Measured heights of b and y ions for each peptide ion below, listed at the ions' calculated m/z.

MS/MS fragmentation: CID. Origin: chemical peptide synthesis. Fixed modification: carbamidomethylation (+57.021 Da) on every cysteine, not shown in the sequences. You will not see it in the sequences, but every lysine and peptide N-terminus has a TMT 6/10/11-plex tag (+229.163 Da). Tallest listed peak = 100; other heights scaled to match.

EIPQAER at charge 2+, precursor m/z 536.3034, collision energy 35
175.119/34 [y1]
252.132/2 [y4^2]
304.162/3 [y2]
357.201/2 [y6^2]
359.213/64 [b1]
375.199/9 [y3]
472.297/100 [b2]
503.257/13 [y4]
569.350/3 [b3]
600.310/67 [y5]
697.408/40 [b4]
713.394/55 [y6]
768.445/37 [b5]
897.488/83 [b6]

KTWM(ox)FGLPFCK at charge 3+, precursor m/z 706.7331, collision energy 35
376.276/5 [y1]
390.717/27 [y4^2]
437.781/8 [b3^2]
511.299/5 [b4^2]
536.306/20 [y2]
584.833/5 [b5^2]
613.344/30 [b6^2]
669.886/100 [b7^2]
683.375/8 [y3]
780.428/85 [y4]
791.946/2 [b9^2]
893.512/2 [y5]
950.533/12 [y6]
1097.602/2 [y7]
1338.764/8 [b7]

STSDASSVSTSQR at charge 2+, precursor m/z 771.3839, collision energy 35
317.202/8 [b1]
390.210/4 [y3]
418.250/6 [b2]
491.257/3 [y4]
505.282/6 [b3]
578.289/8 [y5]
620.309/98 [b4]
677.358/5 [y6]
691.346/11 [b5]
764.390/5 [y7]
778.378/6 [b6]
851.422/11 [y8]
865.410/13 [b7]
922.459/100 [y9]
964.478/14 [b8]
1037.486/8 [y10]
1051.510/8 [b9]
1124.518/11 [y11]
1152.558/3 [b10]
1225.566/12 [y12]
1239.590/3 [b11]
1367.649/7 [b12]